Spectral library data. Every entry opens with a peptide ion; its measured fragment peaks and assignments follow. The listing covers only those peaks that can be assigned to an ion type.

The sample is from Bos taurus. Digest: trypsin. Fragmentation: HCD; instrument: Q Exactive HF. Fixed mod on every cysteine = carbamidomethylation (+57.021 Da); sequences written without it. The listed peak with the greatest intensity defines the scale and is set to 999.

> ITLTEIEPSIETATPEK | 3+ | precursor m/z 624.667
147.113	197	y1
185.092	254	PS internal
187.145	374	a2
197.129	260	b2-H2O
215.139	575	b2
227.102	185	EP internal
231.098	177	TE internal
243.134	306	EI internal
310.213	170	b3-H2O
326.171	177	LTE-H2O internal
344.181	203	LTE internal
373.209	941	y3
427.219	197	IEPS internal
445.229	167	TLTE internal
474.257	349	y4
527.773	145	y10-H2O++
528.275	171	y10-H2O++ iso1
536.780	470	y10++
540.305	358	b5-H2O
545.291	228	y5
558.316	318	b5
646.341	760	y6
653.387	191	b6-H2O
757.374	208	y7-H2O
775.385	999	y7
782.429	157	b7-H2O
800.438	219	b7
888.468	332	y8
966.512	189	b9-H2O
975.503	306	y9
1054.548	266	y10-H2O
1072.553	615	y10
Confidence: near certain, 99%